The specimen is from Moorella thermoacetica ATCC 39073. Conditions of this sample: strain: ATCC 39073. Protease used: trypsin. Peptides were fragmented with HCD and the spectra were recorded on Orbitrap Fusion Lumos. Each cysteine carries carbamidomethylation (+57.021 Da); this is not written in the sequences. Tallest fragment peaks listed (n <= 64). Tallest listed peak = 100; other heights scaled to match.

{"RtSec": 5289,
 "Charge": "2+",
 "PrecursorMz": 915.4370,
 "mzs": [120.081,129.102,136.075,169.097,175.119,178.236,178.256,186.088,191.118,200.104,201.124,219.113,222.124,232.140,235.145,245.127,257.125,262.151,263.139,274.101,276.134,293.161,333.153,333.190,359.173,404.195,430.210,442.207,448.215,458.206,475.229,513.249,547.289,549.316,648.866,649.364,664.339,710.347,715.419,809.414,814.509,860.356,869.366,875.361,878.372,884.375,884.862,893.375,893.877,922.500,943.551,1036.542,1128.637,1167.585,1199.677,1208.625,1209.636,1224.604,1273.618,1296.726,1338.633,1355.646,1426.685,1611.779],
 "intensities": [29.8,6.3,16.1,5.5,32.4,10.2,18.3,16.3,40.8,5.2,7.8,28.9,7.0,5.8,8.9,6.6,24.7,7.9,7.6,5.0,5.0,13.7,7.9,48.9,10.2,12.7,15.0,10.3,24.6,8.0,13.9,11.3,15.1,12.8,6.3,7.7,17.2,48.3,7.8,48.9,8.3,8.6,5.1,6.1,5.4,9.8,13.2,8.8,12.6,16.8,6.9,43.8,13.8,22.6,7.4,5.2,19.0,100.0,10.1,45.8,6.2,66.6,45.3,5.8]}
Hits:
#1 AFGQAMGMNIVYVDASR | tentative
#2 AFGQAMGMNLVYVDASR | tentative
The sequence fits with Ile and with Leu.
Observed mass: 1828.859 Da
Interpreted peaks (best match):
* 120.081 = immonium F
* 136.075 = immonium Y
* 175.119 = y1
* 186.088 = internal GQ
* 191.118 = a2
* 200.104 = internal QA
* 219.113 = b2
* 235.145 = internal VY-CO
* 245.127 = y2-NH3
* 257.125 = internal GQA
* 262.151 = y2
* 263.139 = internal VY
* 276.134 = b3
* 333.153 = internal FGQ
* 333.190 = y3
* 359.173 = internal MNI
* 404.195 = b4
* 448.215 = y4
* 458.206 = b5-NH3
* 475.229 = b5
* 547.289 = y5
* 710.347 = y6
* 809.414 = y7
* 922.500 = y8
* 1036.542 = y9
* 1167.585 = y10
* 1224.604 = y11
* 1355.646 = y12
* 1426.685 = y13